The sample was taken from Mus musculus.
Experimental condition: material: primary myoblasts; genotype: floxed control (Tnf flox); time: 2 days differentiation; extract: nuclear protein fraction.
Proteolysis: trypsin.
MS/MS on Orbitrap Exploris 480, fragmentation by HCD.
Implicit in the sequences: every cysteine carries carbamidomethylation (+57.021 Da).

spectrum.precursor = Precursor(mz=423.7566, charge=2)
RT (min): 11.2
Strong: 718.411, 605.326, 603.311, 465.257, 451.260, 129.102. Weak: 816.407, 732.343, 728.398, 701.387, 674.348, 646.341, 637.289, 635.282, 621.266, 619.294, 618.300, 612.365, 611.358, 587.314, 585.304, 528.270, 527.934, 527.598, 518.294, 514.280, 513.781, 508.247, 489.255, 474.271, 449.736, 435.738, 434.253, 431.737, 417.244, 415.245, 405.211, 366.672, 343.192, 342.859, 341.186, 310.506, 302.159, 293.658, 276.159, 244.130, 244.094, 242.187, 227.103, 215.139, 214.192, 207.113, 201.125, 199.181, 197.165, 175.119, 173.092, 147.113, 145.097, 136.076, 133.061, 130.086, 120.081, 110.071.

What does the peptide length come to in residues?
Residue count: 7.

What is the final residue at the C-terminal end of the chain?
It is arginine (R).

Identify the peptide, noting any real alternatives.
KISITER, probability 0.95

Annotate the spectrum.
mz,ion
175.119,y1
214.192,a2
242.187,b2
405.211,y3
415.245,precursor-NH3(2+)
518.294,y4
587.314,y5-H2O
605.326,y5
701.387,y6-NH3
718.411,y6

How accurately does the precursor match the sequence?
m/z (calc) = 423.7558; error = +1.9 ppm.